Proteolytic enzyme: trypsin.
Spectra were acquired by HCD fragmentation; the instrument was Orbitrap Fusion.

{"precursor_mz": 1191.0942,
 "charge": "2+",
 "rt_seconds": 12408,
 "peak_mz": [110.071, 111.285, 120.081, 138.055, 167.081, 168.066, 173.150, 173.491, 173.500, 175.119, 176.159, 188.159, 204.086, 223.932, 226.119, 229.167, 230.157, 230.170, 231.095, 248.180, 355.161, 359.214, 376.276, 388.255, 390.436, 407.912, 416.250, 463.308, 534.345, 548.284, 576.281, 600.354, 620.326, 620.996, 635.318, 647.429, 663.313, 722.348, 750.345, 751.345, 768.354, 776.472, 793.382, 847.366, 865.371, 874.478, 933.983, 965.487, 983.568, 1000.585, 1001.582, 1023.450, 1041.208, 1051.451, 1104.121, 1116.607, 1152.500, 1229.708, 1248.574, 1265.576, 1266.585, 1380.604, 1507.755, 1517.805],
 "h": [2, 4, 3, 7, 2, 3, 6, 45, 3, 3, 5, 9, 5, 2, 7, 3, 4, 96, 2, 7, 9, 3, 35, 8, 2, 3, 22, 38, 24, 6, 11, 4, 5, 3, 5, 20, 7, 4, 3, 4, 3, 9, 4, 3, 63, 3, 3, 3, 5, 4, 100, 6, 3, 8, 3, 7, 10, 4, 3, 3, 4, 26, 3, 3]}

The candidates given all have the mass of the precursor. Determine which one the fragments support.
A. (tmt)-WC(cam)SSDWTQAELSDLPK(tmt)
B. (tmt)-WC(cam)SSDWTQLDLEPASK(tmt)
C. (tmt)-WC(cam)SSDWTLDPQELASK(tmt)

(tmt)-WC(cam)SSDWTLDPQELASK(tmt) (C). How many b and y ions match? 9 for A, 11 for B and 16 for C.

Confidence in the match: very strong, 99%
Peak labels:
226.119	internal-PQ
230.170	tag ion
355.161	internal-PQE
376.276	y1
388.255	a1
416.250	b1
463.308	y2
534.345	y3
548.284	a2
576.281	b2
635.318	a3
647.429	y4
663.313	b3
722.348	a4
750.345	b4
776.472	y5
847.366	b5-H2O
865.371	b5
983.568	y7-H2O
1001.582	y7
1023.450	a6
1051.451	b6
1116.607	y8
1152.500	b7
1265.576	b8
1266.585	b8 M+1
1380.604	b9